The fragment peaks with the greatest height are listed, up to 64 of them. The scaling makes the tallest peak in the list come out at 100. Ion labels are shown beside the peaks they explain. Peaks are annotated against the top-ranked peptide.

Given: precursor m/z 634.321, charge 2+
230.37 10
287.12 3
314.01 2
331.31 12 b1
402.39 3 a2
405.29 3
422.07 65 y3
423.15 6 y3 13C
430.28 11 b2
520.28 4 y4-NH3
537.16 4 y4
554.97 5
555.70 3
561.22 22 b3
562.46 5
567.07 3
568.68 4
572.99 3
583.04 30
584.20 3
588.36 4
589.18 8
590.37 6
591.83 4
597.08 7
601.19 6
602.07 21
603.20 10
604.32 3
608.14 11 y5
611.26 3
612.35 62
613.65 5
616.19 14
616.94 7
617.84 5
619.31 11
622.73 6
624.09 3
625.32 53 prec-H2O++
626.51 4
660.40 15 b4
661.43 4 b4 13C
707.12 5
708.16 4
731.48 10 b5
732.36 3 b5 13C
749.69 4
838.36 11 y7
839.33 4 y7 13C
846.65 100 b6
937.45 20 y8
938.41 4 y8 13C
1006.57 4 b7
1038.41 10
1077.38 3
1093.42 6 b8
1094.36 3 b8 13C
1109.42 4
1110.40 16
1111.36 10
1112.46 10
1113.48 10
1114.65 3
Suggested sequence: (tmt)-TVMVADC(cam)SR
Conf.: confident
Close rivals: none found
Chemical formula: C48[13C]4H91N14[15N]O17S2
Residues the ladder does not order: none

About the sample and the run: The study's record names Homo sapiens and Mus musculus. The sample: material: hippocampus; tmt channels: Ubqln2 knockout and wild type littermates mixed; method: TMT10-plex SPS-MS3, Orbitrap Fusion; fraction: 3. Protease: trypsin. Note that fragmentation was by CID. Fragment masses are of low resolution, good to about 0.5 m/z.